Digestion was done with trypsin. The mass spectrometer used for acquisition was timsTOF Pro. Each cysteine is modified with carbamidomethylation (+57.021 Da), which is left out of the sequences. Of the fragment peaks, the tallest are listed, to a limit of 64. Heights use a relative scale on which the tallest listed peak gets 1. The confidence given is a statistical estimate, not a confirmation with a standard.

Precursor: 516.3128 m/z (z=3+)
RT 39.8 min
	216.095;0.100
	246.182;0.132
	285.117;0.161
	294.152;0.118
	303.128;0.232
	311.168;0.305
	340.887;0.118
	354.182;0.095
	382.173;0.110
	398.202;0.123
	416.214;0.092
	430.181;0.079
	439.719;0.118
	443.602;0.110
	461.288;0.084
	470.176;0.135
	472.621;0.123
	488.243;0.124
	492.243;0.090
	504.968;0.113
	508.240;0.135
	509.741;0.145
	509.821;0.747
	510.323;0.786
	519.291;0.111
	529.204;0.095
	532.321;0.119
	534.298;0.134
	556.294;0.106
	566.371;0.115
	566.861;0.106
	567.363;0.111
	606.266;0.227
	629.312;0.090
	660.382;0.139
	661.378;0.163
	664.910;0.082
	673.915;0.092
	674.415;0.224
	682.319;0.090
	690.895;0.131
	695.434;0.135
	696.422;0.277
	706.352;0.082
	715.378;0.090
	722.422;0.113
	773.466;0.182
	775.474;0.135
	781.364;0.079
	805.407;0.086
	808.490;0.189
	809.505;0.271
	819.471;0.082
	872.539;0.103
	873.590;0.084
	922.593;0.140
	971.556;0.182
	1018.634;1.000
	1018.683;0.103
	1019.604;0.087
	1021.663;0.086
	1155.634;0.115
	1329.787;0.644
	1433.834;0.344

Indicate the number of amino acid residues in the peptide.
The peptide has 14 residues.

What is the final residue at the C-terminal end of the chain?
Lysine, i.e. K.

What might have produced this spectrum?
{"LSQSIPLLHQALVK": "high"}

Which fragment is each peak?
1018.634: y9; 510.323: y9^2+ isotope; 509.821: y9^2+; 1329.787: y12-NH3; 1433.834: y13; 311.168: b3-H2O; 303.128: SQS internal; 808.490: y7; 971.556: b9-H2O; 285.117: SQS-H2O internal; 660.382: PLLHQA internal; 695.434: y6; 246.182: y2; 398.202: b4-H2O; 566.371: y10^2+; 722.422: b7-NH3; 416.214: b4; 673.915: y12^2+; 461.288: PLLH internal; 664.910: y12-H2O^2+

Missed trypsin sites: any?
None.